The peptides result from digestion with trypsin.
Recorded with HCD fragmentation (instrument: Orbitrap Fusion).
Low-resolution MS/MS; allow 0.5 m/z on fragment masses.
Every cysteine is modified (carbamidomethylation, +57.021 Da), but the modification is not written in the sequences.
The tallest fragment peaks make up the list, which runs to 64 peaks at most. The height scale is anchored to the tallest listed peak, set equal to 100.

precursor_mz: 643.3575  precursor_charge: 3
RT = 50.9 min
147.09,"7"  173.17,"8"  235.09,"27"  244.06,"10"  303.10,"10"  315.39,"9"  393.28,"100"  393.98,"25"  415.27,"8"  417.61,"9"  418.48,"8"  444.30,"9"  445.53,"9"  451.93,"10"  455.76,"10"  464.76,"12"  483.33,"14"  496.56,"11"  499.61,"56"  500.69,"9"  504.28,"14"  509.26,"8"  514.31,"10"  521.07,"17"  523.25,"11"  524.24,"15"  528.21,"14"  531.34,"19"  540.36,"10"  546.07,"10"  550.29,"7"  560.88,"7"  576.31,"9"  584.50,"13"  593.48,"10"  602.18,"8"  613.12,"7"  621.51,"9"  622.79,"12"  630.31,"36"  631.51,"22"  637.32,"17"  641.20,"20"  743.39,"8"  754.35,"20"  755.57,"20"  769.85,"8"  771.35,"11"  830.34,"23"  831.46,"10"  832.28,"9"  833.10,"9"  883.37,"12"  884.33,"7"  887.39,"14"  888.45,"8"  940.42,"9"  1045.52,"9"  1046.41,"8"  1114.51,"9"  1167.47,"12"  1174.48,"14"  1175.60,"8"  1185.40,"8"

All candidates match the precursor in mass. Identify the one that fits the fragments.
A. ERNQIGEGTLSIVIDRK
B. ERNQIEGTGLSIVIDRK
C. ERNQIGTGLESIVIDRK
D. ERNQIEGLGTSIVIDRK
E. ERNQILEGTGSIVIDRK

ERNQILEGTGSIVIDRK, labeled E. A count of matched b and y ions gives 16 for A, 16 for B, 14 for C, 16 for D and 23 for E.

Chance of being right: 99%
Matched peaks:
147.09 y1
303.10 y2
444.30 y8^2
521.07 b9^2
523.25 y10^2
528.21 b4
531.34 y4
593.48 b11^2
630.31 y5
637.32 prec-18^3
641.20 b5
743.39 y6
754.35 b6
830.34 y7
831.46 y7 iso1
883.37 b7
884.33 b7 iso1
887.39 y8
888.45 y8 iso1
940.42 b8
1045.52 y10
1167.47 b11-18
1174.48 y11
1175.60 y11 iso1
1185.40 b11